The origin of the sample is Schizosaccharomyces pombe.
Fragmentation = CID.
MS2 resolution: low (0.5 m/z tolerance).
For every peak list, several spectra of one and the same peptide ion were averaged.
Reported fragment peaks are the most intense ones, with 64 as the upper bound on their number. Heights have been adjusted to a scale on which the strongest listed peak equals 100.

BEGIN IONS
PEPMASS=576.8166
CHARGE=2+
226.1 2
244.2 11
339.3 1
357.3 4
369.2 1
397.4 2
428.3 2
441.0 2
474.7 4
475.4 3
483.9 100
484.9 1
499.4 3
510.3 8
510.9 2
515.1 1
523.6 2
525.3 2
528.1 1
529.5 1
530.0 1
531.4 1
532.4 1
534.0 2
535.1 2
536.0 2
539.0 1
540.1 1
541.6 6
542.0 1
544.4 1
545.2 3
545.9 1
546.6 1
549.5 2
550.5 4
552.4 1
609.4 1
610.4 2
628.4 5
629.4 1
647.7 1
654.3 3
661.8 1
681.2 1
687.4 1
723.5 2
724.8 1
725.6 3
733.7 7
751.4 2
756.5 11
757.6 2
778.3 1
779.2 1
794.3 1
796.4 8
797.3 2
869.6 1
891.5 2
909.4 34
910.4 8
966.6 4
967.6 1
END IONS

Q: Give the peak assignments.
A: 226.1 y2-H2O | 244.2 y2 | 357.3 y3 | 483.9 y9 2+ | 499.4 y5 | 525.3 b5 | 628.4 y6 | 629.4 y6 iso1 | 654.3 b6 | 756.5 y7 | 757.6 y7 iso1 | 796.4 b8 | 797.3 b8 iso1 | 909.4 b9 | 910.4 b9 iso1 | 966.6 y9 | 967.6 y9 iso1

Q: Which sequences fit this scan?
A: ADPIQEAAIPK - near certain, 99%

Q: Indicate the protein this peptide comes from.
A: Brix domain-containing protein C1B9.03c (SPAC1B9.03c, O14206), residues 17 to 27.

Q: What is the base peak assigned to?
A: Ion: y9 2+. m/z: 483.9. Corresponds to the last 9 residues (PIQEAAIPK), charge 2+.